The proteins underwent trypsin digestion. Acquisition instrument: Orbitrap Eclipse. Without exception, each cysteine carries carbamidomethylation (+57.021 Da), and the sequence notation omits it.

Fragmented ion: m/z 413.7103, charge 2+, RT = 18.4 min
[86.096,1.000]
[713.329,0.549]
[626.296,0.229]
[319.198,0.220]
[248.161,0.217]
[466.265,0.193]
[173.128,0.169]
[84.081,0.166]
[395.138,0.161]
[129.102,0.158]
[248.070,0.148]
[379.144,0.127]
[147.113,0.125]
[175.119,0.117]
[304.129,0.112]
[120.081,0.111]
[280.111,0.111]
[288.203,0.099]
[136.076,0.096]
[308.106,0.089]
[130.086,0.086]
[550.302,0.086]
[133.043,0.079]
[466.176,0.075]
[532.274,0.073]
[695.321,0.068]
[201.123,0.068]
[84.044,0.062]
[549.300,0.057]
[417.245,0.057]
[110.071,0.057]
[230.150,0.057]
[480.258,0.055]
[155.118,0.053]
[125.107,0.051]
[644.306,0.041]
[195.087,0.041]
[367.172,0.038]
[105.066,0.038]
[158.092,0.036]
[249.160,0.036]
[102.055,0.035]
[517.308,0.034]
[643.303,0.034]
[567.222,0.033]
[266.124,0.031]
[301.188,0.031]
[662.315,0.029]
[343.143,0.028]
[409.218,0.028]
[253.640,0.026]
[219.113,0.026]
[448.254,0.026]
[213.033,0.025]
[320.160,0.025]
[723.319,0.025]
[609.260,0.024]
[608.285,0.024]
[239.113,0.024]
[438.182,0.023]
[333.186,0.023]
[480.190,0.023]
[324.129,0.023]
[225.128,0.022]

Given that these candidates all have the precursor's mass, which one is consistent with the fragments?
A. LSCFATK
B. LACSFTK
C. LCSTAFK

A. Matching the b and y ions to the spectrum gives 7 for A, 3 for B and 3 for C.

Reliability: near certain, 99%
Peaks accounted for: y1 at 147.113, y2 at 248.161, y3 at 319.198, y4 at 466.265, y5 at 626.296, y6 at 713.329, b2 at 201.123, y1-H2O at 129.102, y1-NH3 at 130.086, y2-H2O at 230.150, y3-H2O at 301.188, y4-H2O at 448.254, y5-H2O at 608.285, y6-H2O at 695.321, b3-H2O at 343.143, a2 at 173.128, internal-FA at 219.113, internal-SC at 248.070, internal-CF-CO at 280.111, internal-CF at 308.106, internal-FAT at 320.160, internal-CFA at 379.144, internal-SCF at 395.138, internal-SCFA at 466.176, internal-CFAT at 480.190, K-NH3 immonium at 84.081, L/I immonium at 86.096, F immonium at 120.081, C(cam) immonium at 133.043
Looks chimeric with: LTHGAPEDEIR, charge 3, m/z 413.21; its peaks: y1 at 175.119, y2 at 288.203, b4 at 409.218, y3 at 417.245, b5 at 480.258, y4 at 532.274